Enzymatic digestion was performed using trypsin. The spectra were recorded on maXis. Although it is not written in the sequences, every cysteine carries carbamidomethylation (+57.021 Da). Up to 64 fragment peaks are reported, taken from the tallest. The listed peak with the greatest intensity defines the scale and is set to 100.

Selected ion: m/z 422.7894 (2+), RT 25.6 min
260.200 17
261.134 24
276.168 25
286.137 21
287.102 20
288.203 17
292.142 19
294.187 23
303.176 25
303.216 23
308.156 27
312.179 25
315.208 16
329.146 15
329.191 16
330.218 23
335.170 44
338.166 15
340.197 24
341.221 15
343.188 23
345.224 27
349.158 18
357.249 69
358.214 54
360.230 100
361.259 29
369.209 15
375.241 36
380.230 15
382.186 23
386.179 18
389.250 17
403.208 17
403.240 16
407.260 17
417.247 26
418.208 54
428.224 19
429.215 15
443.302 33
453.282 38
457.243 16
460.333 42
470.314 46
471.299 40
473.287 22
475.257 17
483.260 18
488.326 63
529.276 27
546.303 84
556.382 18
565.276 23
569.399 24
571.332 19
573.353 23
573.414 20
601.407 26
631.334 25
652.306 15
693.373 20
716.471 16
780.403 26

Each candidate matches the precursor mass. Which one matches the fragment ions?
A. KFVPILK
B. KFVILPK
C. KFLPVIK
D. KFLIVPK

Option B. Matches among the b and y ions: 5 for A, 7 for B, 5 for C and 5 for D.

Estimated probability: 0.95
What each peak is: [(276.17, "b2"), (341.22, "b6-NH3++"), (357.25, "y3"), (358.21, "b3-NH3"), (360.23, "internal FVI"), (375.24, "b3"), (470.31, "b4-H2O"), (471.30, "b4-NH3"), (488.33, "b4"), (569.40, "y5"), (573.41, "a5"), (601.41, "b5"), (716.47, "y6")]